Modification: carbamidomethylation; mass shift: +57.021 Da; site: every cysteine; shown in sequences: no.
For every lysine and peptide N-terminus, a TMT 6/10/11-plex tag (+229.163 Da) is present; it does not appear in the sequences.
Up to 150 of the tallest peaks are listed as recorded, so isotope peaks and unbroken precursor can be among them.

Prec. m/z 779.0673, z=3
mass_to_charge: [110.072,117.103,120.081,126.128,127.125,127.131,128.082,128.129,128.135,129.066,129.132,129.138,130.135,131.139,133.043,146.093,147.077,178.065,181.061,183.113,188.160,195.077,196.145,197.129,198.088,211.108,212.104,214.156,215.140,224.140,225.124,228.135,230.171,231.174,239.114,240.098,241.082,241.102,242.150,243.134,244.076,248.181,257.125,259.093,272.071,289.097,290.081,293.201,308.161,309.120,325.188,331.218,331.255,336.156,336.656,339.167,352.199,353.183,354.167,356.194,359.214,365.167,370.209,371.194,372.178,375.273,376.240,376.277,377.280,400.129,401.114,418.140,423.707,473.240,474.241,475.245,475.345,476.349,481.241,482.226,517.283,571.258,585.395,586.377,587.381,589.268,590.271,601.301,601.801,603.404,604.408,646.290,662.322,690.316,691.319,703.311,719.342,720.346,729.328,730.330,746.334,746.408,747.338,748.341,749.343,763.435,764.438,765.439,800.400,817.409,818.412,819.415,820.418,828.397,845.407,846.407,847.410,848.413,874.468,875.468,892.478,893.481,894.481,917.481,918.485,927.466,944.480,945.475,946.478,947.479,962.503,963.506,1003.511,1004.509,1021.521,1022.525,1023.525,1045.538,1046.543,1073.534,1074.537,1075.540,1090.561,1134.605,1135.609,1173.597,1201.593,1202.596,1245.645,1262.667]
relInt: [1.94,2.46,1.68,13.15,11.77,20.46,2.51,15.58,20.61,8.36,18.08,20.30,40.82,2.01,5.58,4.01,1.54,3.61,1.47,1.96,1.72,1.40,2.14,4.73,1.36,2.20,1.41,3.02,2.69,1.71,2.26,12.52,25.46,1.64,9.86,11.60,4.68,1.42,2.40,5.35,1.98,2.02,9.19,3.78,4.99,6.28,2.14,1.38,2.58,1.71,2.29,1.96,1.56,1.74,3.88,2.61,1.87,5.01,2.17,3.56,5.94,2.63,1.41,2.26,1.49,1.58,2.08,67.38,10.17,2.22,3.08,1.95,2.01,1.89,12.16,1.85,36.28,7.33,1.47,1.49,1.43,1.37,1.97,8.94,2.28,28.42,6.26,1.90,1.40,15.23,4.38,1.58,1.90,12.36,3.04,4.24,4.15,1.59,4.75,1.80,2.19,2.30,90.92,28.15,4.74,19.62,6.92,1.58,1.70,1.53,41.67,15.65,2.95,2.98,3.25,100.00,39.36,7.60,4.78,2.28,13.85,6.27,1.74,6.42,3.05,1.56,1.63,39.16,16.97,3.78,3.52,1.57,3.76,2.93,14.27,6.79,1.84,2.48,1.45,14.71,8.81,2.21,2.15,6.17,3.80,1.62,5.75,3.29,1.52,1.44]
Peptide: EN[Deamidated]DTGVVQQLEECQVK (almost certain, 99%)
Mods: deamidation on N2
Molecular formula: C92[13C]8H165N23[15N]2O36S
Precursor error: +0.9 ppm
Share of listed intensity explained: 89%
Bond coverage: 15 of 15
Taxon: Mus musculus
Stretches of unproven order: none
Peak assignments: 846.407 b6; 747.338 b5; 376.277 y1; 818.412 a6; 130.135 reporter ion; 847.410 b6 13C; 945.475 b7; 475.345 y2; 589.268 b3; 748.341 b5 13C; 230.171 whole tag; 128.135 reporter ion; 127.131 reporter ion; 129.138 reporter ion; 763.435 y4; 129.132 reporter ion; 946.478 b7 13C; 819.415 a6 13C; 128.129 reporter ion; 603.404 y3; 1073.534 b8; 1021.521 y6; 892.478 y5; 126.128 reporter ion; 228.135 int VQ; 690.316 b4; 474.241 b2; 127.125 reporter ion; 377.280 y1 13C; 257.125 int QQ; 586.377 y3-NH3; 1074.537 b8 13C; 848.413 b6 13C2; 476.349 y2 13C; 764.438 y4 13C; 1022.525 y6 13C; 917.481 a7; 289.097 int CQ; 893.481 y5 13C; 590.271 b3 13C; 1134.605 y7; 359.214 b1; 1201.593 b9; 133.043 imm C(cam); 243.134 int LE; 353.183 int QLE-H2O; 272.071 int EC-H2O; 874.468 y5-H2O; 729.328 b5-H2O; 749.343 b5 13C2; 241.082 int EE-H2O; 604.408 y3 13C; 719.342 a5; 1135.609 y7 13C; 259.093 int EE; 947.479 b7 13C2; 1003.511 y6-H2O; 356.194 int VQQ; 1202.596 b9 13C; 918.485 a7 13C; 691.319 b4 13C; 214.156 int QL-CO; 828.397 b6-H2O; 820.418 a6 13C2; 1004.509 y6-H2O 13C; 215.140 int LE-CO; 1045.538 a8; 242.150 int QL; 746.408 y4-NH3; 875.468 y5-H2O 13C; 587.381 y3-NH3 13C; 371.194 int QLE; 225.124 int LE-H2O; 400.129 int ECQ-H2O; 1075.540 b8 13C2; 354.167 int LEE-H2O; 290.081 int EC; 131.139 reporter ion; 585.395 y3-H2O; 331.218 a1; 418.140 int ECQ; 662.322 a4; 475.245 b2 13C; 1023.525 y6 13C2; 730.330 b5-H2O 13C; 894.481 y5 13C2; 231.174 whole tag 13C; 1173.597 a9; 720.346 a5 13C; 765.439 y4 13C2; 927.466 b7-H2O; 1245.645 y8-NH3; 372.178 int LEE; 1046.543 a8 13C; 1262.667 y8; 370.209 int QQL; 571.258 b3-H2O

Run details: Organism: Mus musculus. The sample: strain: C57BL/6J; material: pancreatic islets.